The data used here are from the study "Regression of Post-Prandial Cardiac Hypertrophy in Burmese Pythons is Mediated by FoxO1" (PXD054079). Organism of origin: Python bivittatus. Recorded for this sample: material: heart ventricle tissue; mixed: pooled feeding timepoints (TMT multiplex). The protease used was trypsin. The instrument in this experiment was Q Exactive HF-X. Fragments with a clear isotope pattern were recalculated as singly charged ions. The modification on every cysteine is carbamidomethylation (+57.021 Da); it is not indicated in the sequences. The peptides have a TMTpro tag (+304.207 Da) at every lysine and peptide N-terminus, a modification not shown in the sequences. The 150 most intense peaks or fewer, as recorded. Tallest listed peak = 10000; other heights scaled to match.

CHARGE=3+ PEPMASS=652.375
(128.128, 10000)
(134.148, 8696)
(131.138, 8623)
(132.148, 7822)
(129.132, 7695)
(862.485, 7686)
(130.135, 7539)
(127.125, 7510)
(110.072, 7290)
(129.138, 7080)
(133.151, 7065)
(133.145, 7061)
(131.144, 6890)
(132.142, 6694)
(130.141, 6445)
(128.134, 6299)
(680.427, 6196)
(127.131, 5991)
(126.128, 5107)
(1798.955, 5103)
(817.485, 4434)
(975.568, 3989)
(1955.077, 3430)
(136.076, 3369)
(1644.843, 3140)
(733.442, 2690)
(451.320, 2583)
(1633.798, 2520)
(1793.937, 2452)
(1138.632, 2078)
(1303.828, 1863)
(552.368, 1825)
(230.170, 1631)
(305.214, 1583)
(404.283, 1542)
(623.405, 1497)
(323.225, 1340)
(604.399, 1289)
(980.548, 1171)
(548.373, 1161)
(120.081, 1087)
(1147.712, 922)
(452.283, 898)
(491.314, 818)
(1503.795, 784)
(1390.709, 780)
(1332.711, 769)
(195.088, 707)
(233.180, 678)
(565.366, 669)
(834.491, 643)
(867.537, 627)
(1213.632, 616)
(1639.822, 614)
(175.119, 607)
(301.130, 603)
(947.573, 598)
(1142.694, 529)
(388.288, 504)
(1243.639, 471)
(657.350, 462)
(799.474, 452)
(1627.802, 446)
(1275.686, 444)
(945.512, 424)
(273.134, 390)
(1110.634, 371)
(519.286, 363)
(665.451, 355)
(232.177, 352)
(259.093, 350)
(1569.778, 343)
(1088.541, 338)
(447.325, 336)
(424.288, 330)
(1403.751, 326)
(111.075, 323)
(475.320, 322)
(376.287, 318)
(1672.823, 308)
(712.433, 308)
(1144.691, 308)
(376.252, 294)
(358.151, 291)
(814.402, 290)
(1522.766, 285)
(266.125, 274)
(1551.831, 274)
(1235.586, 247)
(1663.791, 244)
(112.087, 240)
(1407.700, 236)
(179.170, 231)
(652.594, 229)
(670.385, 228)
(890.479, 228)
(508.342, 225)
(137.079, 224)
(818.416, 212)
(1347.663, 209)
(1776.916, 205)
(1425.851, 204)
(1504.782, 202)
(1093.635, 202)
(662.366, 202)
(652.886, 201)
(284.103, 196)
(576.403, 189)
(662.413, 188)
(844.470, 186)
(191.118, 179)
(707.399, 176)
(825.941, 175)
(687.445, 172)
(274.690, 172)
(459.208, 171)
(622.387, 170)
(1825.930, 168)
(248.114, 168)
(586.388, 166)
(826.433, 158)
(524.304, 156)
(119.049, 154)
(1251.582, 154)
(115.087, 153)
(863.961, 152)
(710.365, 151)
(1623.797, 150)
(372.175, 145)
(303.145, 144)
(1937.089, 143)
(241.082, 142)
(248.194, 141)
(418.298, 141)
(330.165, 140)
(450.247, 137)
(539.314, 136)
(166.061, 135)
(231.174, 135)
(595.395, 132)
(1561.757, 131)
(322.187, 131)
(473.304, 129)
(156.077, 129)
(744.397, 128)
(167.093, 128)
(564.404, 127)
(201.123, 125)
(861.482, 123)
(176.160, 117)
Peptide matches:
  VSLEEIYHGATK | near certain, 99%
Modifications: only the fixed ones
Molecular formula: C76[13C]14H145N17[15N]4O26
Calculated mass: 1954.1021 Da
Share of listed intensity explained: 79%
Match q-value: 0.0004
Stretches of unproven order: none
Interpreted peaks: 110.072: immonium H, 111.075: immonium H 13C, 126.128: reporter ion, 127.125: reporter ion, 127.131: reporter ion, 128.128: reporter ion, 128.134: reporter ion, 129.132: reporter ion, 129.138: reporter ion, 130.135: reporter ion, 130.141: reporter ion, 131.138: reporter ion, 131.144: reporter ion, 132.142: reporter ion, 132.148: reporter ion, 133.145: reporter ion, 133.151: reporter ion, 134.148: reporter ion, 136.076: immonium Y, 137.079: immonium Y 13C, 167.093: int HG-CO, 195.088: int HG, 201.123: int SL, 241.082: int EE-H2O, 259.093: int EE, 266.125: int HGA, 273.134: int YH-CO, 301.130: int YH, 305.214: intact tag, 330.165: int SLE, 358.151: int YHG, 372.175: int LEE, 376.287: a1, 404.283: b1, 451.320: y1, 459.208: int SLEE, 473.304: b2-H2O, 491.314: b2, 552.368: y2, 576.403: a3, 586.388: b3-H2O, 604.399: b3, 623.405: y3, 662.413: y4-H2O, 680.427: y4, 733.442: b4, 799.474: y5-H2O, 817.485: y5, 834.491: a5, 844.470: b5-H2O, 862.485: b5, 947.573: a6, 975.568: b6, 980.548: y6, 1093.635: y7, 1110.634: a7, 1138.632: b7, 1275.686: b8, 1332.711: b9, 1403.751: b10, 1551.831: y11